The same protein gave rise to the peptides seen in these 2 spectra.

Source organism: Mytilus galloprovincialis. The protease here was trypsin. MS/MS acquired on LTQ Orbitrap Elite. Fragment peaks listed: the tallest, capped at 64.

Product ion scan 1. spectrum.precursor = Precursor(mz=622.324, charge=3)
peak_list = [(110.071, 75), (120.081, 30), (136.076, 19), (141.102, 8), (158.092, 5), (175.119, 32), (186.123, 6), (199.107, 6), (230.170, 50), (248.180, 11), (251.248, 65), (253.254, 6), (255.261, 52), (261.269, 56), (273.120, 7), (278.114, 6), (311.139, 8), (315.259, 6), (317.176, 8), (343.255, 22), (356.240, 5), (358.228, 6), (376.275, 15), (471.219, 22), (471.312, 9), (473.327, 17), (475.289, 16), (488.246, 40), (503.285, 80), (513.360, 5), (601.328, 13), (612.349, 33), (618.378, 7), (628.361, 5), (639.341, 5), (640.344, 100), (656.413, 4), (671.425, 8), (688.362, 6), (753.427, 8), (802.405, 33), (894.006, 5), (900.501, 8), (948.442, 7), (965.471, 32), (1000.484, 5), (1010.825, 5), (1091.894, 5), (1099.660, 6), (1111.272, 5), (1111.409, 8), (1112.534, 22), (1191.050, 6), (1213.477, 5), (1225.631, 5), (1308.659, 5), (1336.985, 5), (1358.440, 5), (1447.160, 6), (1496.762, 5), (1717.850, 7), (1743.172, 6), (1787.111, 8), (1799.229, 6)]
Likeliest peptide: [+229.1629]-LC[+57.0215]HIFYNSIPTDR (secure, 99%)
Peak annotations: 110.07 [imm H], 120.08 [imm F], 136.08 [imm Y], 158.09 [y1-17], 175.12 [y1], 199.11 [int. PT], 230.17 [whole tag], 273.12 [y2-17], 278.11 [int. YN], 311.14 [int. FY], 315.26 [a1], 343.26 [b1], 471.22 [y4-17], 475.29 [a2], 488.25 [y4], 503.29 [b2], 601.33 [y5], 612.35 [a3], 640.34 [b3], 688.36 [y6], 753.43 [b4], 802.41 [y7], 900.50 [b5], 948.44 [y8-17], 965.47 [y8], 1112.53 [y9], 1225.63 [y10]

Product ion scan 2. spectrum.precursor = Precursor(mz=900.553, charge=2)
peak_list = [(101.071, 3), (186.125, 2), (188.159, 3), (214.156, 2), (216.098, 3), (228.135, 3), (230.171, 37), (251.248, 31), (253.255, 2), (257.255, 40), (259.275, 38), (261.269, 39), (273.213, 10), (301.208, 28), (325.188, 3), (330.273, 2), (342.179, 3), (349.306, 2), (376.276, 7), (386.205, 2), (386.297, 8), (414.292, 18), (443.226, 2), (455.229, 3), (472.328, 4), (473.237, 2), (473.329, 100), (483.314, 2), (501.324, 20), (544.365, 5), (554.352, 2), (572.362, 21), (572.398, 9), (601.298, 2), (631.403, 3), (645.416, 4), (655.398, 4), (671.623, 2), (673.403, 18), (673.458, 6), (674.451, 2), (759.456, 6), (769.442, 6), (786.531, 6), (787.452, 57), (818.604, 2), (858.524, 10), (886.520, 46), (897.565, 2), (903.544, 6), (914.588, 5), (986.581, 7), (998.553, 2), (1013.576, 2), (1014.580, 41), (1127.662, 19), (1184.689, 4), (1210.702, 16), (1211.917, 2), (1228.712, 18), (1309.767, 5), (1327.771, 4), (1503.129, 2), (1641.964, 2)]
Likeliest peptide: [+229.1629]-AISATNVQITVPK[+229.1629] (secure, 99%)
Peak annotations: 101.07 [imm Q], 216.10 [int. TN], 228.14 [int. VQ], 230.17 [whole tag], 273.21 [a1], 301.21 [b1], 342.18 [int. NVQ], 376.28 [y1], 386.21 [int. ATNV], 386.30 [a2], 414.29 [b2], 443.23 [int. TNVQ], 473.33 [y2], 483.31 [b3-18], 501.32 [b3], 544.37 [a4], 554.35 [b4-18], 572.36 [b4], 572.40 [y3], 645.42 [a5], 655.40 [b5-18], 673.40 [b5], 759.46 [a6], 769.44 [b6-18], 786.53 [y5], 787.45 [b6], 858.52 [a7], 886.52 [b7], 897.57 [y6-17], 914.59 [y6], 986.58 [a8], 1014.58 [b8], 1127.66 [b9], 1210.70 [b10-18], 1228.71 [b10], 1309.77 [b11-18], 1327.77 [b11]

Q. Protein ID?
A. Uncharacterized protein (MGAL_10B087800, A0A8B6HRU8).